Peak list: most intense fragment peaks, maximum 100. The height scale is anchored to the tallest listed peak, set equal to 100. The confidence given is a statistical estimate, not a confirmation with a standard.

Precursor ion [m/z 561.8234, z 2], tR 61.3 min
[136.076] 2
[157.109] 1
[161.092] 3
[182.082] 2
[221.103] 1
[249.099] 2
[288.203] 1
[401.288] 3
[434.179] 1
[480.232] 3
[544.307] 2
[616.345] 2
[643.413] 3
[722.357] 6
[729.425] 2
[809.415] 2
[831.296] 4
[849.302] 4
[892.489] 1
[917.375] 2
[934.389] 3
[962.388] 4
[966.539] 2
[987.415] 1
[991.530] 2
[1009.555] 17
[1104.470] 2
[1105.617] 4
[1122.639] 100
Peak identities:
| m/z | ion |
|---|---|
| 288.203 | y2 +RL |
| 401.288 | y3 +I |
| 643.413 | y5 +LE |
| 966.539 | y8 +HAD |
| 480.232 | b4 |
| 722.357 | b6 +LE |
| 1122.639 | prec |
Match: RHADLEIRL, probability 90%
Mods: none
Precursor error: +1.5 ppm
Backbone bonds with an ion: 4 of 8
Observed mass: 1121.632 Da

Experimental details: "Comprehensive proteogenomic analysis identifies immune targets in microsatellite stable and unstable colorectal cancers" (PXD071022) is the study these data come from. Derived from Homo sapiens. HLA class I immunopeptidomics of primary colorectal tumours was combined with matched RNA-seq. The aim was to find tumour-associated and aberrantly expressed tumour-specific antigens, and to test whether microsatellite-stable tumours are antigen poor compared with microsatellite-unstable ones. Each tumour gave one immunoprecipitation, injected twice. The peptides were measured without protease digestion. Data acquired on Orbitrap Ascend.